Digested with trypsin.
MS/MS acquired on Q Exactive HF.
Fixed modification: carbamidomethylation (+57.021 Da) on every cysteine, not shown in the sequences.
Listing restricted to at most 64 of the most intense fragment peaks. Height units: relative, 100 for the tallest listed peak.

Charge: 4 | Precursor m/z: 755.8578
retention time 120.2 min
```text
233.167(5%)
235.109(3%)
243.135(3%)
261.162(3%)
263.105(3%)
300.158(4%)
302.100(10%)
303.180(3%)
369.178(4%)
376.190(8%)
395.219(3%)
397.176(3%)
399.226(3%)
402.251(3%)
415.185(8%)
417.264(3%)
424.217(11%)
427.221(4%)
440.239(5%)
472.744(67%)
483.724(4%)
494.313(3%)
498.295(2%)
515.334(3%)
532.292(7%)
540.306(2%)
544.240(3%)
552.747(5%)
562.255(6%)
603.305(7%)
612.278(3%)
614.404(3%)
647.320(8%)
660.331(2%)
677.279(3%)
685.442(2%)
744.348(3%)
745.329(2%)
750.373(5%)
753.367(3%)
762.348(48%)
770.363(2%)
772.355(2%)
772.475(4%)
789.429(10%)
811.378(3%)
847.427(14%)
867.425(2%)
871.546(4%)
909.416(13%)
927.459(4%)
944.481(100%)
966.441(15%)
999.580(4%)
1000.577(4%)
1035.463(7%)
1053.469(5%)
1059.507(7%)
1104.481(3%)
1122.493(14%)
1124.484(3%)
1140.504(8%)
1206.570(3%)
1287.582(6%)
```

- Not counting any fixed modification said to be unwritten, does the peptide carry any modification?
  No, there is none to report.

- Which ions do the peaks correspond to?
  303.180 = y2 +QR; 440.239 = y3 +H; 603.305 = y4 +Y; 750.373 = y5 +F; 847.427 = y6 +P; 424.217 = y6^2; 944.481 = y7 +P; 472.744 = y7^2; 1059.507 = y8 +D; 1206.570 = y9 +F; 660.331 = y10^2 +L; 753.367 = y12^2 +GE; 867.425 = y14^2 +LD; 417.264 = b3 +RLF; 532.292 = b4 +D; 647.320 = b5 +D; 762.348 = b6 +D; 909.416 = b7 +F; 966.441 = b8 +G; 483.724 = b8^2; 1053.469 = b9 +S; 1140.504 = b10 +S; 1287.582 = b11 +F; 927.459 = y7-17; 1035.463 = b9-18; 1122.493 = b10-18; 233.167 = internal LF-28; 235.109 = internal SF; 243.135 = internal EL; 261.162 = internal LF; 263.105 = internal FD; 300.158 = internal GEL; 302.100 = internal DGE; 376.190 = internal LFD; 415.185 = internal LDGE; 770.363 = internal PPFYHQ

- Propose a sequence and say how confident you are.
  * RLFDDDFGSSFLDGELFDPPFYHQR (99%)

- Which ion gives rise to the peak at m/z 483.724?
  The peak at m/z 483.724 belongs to b8^2, i.e. the first 8 residues (RLFDDDFG), charge 2+.